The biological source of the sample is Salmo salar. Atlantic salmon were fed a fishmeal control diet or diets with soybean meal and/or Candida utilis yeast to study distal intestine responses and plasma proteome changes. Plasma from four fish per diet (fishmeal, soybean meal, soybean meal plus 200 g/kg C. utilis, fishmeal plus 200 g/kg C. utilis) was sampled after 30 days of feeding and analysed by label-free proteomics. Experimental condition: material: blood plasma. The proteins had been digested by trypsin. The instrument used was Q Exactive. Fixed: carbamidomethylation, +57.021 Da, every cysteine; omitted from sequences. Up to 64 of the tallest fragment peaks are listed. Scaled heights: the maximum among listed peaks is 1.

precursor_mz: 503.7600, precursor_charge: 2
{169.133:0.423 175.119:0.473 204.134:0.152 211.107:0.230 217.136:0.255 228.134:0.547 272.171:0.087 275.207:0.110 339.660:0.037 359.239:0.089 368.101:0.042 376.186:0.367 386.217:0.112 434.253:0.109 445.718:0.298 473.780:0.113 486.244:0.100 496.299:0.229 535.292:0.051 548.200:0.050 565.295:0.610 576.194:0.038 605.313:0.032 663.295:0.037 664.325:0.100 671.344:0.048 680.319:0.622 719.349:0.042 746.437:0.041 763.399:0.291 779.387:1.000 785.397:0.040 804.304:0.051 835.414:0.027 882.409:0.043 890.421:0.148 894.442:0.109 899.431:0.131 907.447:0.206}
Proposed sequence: VQVDMMKR - high, 99%
Formula: C41H75N13O12S2
Calculated monoisotopic mass: 1005.5100 Da
Mass error: -4.5 ppm
Intensity explained: 57%
Cleavages seen: 6 of 7
From protein: Alpha-1-antitrypsin homolog (LOC106608112, A0A1S3SAE4)
Species: Salmo salar
Residues whose order the peaks leave open: M6-K7
Annotation: 175.119 -> y1 | 211.107 -> b2-NH3 | 228.134 -> b2 | 434.253 -> y3 | 445.718 -> y7-NH3++ | 565.295 -> y4 | 663.295 -> y5-NH3 | 680.319 -> y5 | 779.387 -> y6 | 890.421 -> y7-NH3 | 907.447 -> y7